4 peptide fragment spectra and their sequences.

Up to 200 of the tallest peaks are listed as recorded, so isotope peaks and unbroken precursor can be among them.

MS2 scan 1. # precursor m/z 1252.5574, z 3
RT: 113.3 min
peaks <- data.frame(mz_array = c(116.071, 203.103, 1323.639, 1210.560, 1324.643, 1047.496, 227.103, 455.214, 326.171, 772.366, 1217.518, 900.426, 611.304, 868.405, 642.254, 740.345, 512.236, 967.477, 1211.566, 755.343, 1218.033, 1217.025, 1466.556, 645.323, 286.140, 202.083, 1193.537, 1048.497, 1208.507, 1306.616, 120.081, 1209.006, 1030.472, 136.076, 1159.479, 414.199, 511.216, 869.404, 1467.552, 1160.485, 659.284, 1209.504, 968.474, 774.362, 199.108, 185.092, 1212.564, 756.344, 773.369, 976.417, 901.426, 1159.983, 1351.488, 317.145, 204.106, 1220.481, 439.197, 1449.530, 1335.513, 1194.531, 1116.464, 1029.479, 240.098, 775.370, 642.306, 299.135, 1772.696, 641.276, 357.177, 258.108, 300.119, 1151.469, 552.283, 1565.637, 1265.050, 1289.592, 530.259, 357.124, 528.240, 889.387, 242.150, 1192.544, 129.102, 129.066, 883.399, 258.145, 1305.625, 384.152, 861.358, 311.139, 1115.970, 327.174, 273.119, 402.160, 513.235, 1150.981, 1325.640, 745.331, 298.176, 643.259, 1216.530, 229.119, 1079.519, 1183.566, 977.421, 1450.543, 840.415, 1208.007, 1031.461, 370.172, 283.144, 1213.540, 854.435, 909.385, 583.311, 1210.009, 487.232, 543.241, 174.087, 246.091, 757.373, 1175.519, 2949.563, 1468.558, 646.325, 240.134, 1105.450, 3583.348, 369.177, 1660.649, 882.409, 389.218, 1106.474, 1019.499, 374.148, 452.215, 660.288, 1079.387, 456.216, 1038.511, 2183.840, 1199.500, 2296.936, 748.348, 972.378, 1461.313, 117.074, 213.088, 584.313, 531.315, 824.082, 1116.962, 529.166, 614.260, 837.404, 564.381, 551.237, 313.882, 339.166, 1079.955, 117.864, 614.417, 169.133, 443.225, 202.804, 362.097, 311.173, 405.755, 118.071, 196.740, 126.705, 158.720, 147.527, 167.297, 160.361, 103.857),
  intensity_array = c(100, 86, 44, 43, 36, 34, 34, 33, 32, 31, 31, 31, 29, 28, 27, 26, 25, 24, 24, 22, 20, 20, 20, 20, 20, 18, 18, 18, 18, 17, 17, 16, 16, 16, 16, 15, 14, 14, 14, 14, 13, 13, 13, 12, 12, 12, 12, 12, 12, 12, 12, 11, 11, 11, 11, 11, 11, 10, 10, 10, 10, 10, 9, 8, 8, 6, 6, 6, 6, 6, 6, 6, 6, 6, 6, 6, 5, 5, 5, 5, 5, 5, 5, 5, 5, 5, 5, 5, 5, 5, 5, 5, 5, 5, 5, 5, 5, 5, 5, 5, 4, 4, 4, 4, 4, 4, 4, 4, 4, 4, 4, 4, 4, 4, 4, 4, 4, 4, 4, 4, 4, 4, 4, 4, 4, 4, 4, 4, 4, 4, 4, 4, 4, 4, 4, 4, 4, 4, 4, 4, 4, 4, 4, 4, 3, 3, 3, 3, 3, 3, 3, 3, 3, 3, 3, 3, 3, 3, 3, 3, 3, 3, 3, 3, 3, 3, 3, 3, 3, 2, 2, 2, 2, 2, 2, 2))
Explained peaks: 116.07 is y1, 203.10 is y2, 317.15 is y3, 645.32 is y6, 774.36 is y7, 889.39 is y8, 976.42 is y9, 1105.45 is y10, 1220.48 is y11, 1335.51 is y12, 1466.56 is y13, 1565.64 is y14, 1217.03 is y22++, 286.14 is b3, 414.20 is b4, 528.24 is b5, 659.28 is b6, 772.37 is b7, 900.43 is b8, 1047.50 is b9, 1210.56 is b10, 1323.64 is b11, 185.09 is y2-H2O, 299.14 is y3-H2O, 300.12 is y3-NH3, 370.17 is y4-H2O, 1449.53 is y13-NH3, 1159.48 is y21-H2O++, 1208.01 is y22-H2O++, 1208.51 is y22-NH3++, 1265.05 is y23-NH3++, 511.22 is b5-NH3, 641.28 is b6-H2O, 642.25 is b6-NH3, 755.34 is b7-NH3, 882.41 is b8-H2O, 883.40 is b8-NH3, 1029.48 is b9-H2O, 1030.47 is b9-NH3, 1192.54 is b10-H2O, 1193.54 is b10-NH3, 1305.63 is b11-H2O, 1306.62 is b11-NH3, 258.15 is a3, 1019.50 is a9, 174.09 is int NS-CO, 199.11 is int PE-CO, 202.08 is int NS, 227.10 is int PE, 229.12 is int EV, 240.10 is int EQ-H2O, 242.15 is int IQ, 246.09 is int NM, 258.11 is int EQ, 273.12 is int ANS, 283.14 is int FY-CO, 311.14 is int FY, 326.17 is int PEV, 339.17 is int VEQ-H2O, 357.18 is int VEQ, 374.15 is int QNM, 389.22 is int LQF, 402.16 is int EANS, 439.20 is int QFY, 443.23 is int KEAN, 455.21 is int PEVE, 487.23 is int IQNM, 512.24 is int PEVEG, 552.28 is int LQFY, 611.30 is int PEVEGV, 120.08 is immonium F, 136.08 is immonium Y, 117.07 is y1 iso1, 204.11 is y2 iso1, 327.17 is int PEV iso1, 456.22 is int PEVE iso1, 513.24 is int PEVEG iso1, 643.26 is b6-NH3 iso1, 646.33 is y6 iso1, 660.29 is b6 iso1, 756.34 is b7-NH3 iso1, 773.37 is b7 iso1, 775.37 is y7 iso1, 901.43 is b8 iso1, 977.42 is y9 iso1, 1048.50 is b9 iso1, 1159.98 is y21-H2O++ iso1, 1160.49 is y21-H2O++ iso2, 1194.53 is b10-NH3 iso1, 1209.01 is y22-NH3++ iso1, 1209.50 is y22-NH3++ iso2, 1210.01 is y22-NH3++ iso3, 1211.57 is b10 iso1, 1212.56 is b10 iso2, 1217.52 is y22++ iso1, 1324.64 is b11 iso1, 1325.64 is b11 iso2, 1450.54 is y13-NH3 iso1, 1467.55 is y13 iso1, 1468.56 is y13 iso2
ID: N[+0.9840]GIQNMLQFYIPEVEGVEQVMDDESDEKEANSP
Confidence: 95%
PTMs: deamidation on N1
Measured neutral mass: 3754.650 Da
Residues the ladder does not order: N1-I3, P12-Q19, K28-A30

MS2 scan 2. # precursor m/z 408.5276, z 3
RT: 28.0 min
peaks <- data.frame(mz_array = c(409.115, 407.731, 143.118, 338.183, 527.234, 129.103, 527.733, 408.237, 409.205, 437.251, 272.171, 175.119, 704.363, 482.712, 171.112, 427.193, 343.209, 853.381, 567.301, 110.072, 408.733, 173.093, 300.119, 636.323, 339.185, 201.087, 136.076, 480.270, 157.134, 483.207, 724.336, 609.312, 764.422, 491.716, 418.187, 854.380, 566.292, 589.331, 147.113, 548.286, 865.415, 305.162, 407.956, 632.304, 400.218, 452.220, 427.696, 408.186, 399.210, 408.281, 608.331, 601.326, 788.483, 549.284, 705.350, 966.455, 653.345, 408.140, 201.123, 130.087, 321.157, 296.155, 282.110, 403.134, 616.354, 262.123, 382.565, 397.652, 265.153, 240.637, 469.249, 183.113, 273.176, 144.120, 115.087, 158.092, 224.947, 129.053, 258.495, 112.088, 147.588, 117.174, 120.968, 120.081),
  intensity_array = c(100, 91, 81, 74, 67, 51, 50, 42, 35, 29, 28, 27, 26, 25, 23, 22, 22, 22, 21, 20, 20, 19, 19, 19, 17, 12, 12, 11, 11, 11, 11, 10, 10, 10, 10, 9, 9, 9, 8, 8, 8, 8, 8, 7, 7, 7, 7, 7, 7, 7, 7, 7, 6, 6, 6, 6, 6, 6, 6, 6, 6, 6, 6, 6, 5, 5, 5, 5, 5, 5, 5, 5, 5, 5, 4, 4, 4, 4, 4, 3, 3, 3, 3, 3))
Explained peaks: 175.12 is y1, 272.17 is y2, 343.21 is y3, 480.27 is y4, 240.64 is y4++, 609.31 is y5, 305.16 is y5++, 724.34 is y6, 853.38 is y7, 427.19 is y7++, 491.72 is y8++, 527.23 is y9++, 171.11 is b2, 158.09 is y1-NH3, 296.16 is y5-H2O++, 418.19 is y7-H2O++, 482.71 is y8-H2O++, 483.21 is y8-NH3++, 143.12 is a2, 173.09 is int AE-CO, 201.09 is int AE, 110.07 is immonium H, 112.09 is immonium R-NH3, 144.12 is a2 iso1, 273.18 is y2 iso1, 427.70 is y7++ iso1, 527.73 is y9++ iso1, 854.38 is y7 iso1
ID: GLAEEDEHAPR
Confidence: 99%
PTMs: none
Measured neutral mass: 1222.561 Da
Residues the ladder does not order: G1-L2

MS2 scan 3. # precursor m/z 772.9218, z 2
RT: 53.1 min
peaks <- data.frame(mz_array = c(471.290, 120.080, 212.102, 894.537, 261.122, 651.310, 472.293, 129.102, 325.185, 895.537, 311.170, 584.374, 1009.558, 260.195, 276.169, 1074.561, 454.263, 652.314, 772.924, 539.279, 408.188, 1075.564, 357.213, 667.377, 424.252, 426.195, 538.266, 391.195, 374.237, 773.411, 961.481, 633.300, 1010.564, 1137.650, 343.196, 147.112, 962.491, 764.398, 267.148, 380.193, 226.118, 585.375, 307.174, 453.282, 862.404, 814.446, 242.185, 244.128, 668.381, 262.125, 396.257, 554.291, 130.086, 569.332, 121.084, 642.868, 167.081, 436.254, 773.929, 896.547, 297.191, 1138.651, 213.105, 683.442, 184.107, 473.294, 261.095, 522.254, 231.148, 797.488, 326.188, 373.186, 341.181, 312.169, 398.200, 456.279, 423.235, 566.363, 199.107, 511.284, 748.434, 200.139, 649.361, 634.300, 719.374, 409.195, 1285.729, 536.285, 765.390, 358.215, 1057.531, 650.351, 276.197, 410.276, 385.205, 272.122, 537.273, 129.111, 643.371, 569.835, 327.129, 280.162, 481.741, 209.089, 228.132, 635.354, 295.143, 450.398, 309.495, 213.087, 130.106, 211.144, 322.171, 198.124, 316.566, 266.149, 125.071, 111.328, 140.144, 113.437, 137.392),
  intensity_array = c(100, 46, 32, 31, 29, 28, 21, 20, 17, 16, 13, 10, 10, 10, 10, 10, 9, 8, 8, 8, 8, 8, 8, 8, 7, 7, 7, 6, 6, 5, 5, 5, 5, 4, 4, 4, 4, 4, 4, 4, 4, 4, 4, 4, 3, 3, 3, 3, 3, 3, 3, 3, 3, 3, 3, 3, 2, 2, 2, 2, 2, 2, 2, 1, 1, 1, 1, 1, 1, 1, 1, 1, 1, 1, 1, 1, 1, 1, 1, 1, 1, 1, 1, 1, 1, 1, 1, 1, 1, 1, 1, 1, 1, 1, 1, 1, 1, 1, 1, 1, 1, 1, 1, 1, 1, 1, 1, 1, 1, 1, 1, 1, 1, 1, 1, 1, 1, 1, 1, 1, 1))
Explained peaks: 147.11 is y1, 260.20 is y2, 374.24 is y3, 471.29 is y4, 584.37 is y5, 683.44 is y6, 797.49 is y7, 894.54 is y8, 1009.56 is y9, 1137.65 is y10, 569.33 is y10++, 642.87 is y11++, 261.12 is b2, 408.19 is b3, 536.29 is b4, 651.31 is b5, 862.40 is b7, 961.48 is b8, 1074.56 is b9, 129.10 is y1-H2O, 130.09 is y1-NH3, 242.19 is y2-H2O, 357.21 is y3-NH3, 453.28 is y4-H2O, 454.26 is y4-NH3, 633.30 is b5-H2O, 1057.53 is b9-NH3, 380.19 is a3, 772.92 is p++, 184.11 is int PN-CO, 200.14 is int NL-CO, 211.14 is int IP, 212.10 is int PN, 213.09 is int DP, 228.13 is int NL, 244.13 is int KD, 267.15 is int FF-CO, 276.17 is int FK, 295.14 is int FF, 311.17 is int PNV, 325.19 is int IPN, 327.13 is int DPN, 341.18 is int KDP, 391.20 is int FKD, 423.24 is int FFK, 424.25 is int PNVI, 426.20 is int DPNV, 538.27 is int FFKD, 120.08 is immonium F, 121.08 is immonium F iso1, 130.11 is y1-H2O iso1, 213.11 is int PN iso1, 262.13 is b2 iso1, 326.19 is int IPN iso1, 358.22 is y3-NH3 iso1, 409.20 is b3 iso1, 472.29 is y4 iso1, 473.29 is y4 iso2, 569.84 is y10++ iso1, 585.38 is y5 iso1, 634.30 is b5-H2O iso1, 643.37 is y11++ iso1, 652.31 is b5 iso1, 895.54 is y8 iso1, 896.55 is y8 iso2, 962.49 is b8 iso1, 1010.56 is y9 iso1, 1075.56 is b9 iso1, 1138.65 is y10 iso1
ID: [+42.0106]-AFFKDPNVIPNLK
Confidence: 99%
PTMs: acetylation on the N-terminus
Measured neutral mass: 1543.829 Da
Residues the ladder does not order: A1-F2

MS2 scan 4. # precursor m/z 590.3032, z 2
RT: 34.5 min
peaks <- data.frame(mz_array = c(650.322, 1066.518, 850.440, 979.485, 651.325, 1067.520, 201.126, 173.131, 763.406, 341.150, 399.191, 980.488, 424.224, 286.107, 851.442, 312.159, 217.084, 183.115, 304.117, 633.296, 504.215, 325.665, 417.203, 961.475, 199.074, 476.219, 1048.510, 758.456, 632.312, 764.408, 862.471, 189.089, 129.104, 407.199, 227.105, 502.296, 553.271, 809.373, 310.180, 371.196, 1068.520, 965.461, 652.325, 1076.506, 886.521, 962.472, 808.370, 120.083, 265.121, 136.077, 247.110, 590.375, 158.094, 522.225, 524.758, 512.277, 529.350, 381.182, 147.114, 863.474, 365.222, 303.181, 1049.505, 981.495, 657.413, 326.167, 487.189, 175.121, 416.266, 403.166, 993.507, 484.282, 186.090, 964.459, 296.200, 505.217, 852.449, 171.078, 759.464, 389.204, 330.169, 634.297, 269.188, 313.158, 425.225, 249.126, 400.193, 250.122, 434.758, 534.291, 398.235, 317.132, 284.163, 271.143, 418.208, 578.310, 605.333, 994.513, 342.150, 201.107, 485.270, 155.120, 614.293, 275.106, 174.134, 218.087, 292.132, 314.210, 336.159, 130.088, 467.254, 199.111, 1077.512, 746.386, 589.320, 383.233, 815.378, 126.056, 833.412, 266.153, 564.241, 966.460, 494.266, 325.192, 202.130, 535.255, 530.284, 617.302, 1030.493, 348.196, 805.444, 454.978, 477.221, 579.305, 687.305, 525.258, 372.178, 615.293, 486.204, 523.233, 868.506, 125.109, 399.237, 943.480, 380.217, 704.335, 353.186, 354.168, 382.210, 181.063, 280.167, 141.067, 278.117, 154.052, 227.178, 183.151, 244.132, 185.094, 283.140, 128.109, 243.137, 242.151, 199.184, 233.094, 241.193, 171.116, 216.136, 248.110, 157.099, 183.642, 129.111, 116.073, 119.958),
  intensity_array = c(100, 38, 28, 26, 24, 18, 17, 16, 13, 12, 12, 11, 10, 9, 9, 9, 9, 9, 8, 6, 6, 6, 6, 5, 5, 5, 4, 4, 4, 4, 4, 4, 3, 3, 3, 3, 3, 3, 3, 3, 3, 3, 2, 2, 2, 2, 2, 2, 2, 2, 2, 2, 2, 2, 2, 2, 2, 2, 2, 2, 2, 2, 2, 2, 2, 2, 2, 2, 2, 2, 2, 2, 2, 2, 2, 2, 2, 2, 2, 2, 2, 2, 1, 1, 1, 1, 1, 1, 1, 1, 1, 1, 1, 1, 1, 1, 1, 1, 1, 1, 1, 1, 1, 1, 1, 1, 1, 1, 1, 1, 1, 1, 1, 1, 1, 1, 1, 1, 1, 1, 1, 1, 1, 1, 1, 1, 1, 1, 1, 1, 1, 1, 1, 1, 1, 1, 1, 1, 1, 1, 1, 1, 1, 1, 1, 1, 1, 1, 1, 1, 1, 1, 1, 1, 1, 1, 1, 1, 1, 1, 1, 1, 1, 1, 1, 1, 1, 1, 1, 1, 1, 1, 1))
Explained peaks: 147.11 is y1, 310.18 is y2, 424.22 is y3, 553.27 is y4, 650.32 is y5, 325.67 is y5++, 763.41 is y6, 382.21 is y6++, 850.44 is y7, 979.49 is y8, 1066.52 is y9, 201.13 is b2, 330.17 is b3, 417.20 is b4, 530.28 is b5, 129.10 is y1-H2O, 130.09 is y1-NH3, 407.20 is y3-NH3, 535.26 is y4-H2O, 632.31 is y5-H2O, 633.30 is y5-NH3, 746.39 is y6-NH3, 833.41 is y7-NH3, 961.48 is y8-H2O, 1048.51 is y9-H2O, 524.76 is y9-H2O++, 183.12 is b2-H2O, 312.16 is b3-H2O, 399.19 is b4-H2O, 512.28 is b5-H2O, 173.13 is a2, 502.30 is a5, 189.09 is int SE-CO, 199.07 is int SE-H2O, 199.11 is int PE-CO, 217.08 is int SE, 227.11 is int PE, 250.12 is int NY-CO, 278.12 is int NY, 286.11 is int SES-H2O, 304.12 is int SES, 341.15 is int PEN, 504.22 is int PENY, 136.08 is immonium Y, 174.13 is a2 iso1, 202.13 is b2 iso1, 218.09 is int SE iso1, 326.17 is y5++ iso1, 342.15 is int PEN iso1, 400.19 is b4-H2O iso1, 418.21 is b4 iso1, 425.23 is y3 iso1, 505.22 is int PENY iso1, 525.26 is y9-H2O++ iso1, 634.30 is y5-NH3 iso1, 651.33 is y5 iso1, 652.33 is y5 iso2, 764.41 is y6 iso1, 851.44 is y7 iso1, 852.45 is y7 iso2, 962.47 is y8-H2O iso1, 980.49 is y8 iso1, 981.50 is y8 iso2, 1049.51 is y9-H2O iso1, 1067.52 is y9 iso1, 1068.52 is y9 iso2
ID: ISESLPENYK
Confidence: 99%
PTMs: none
Measured neutral mass: 1178.592 Da
Residues the ladder does not order: none

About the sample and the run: Origin (species): Homo sapiens. Note that fragmentation was by HCD.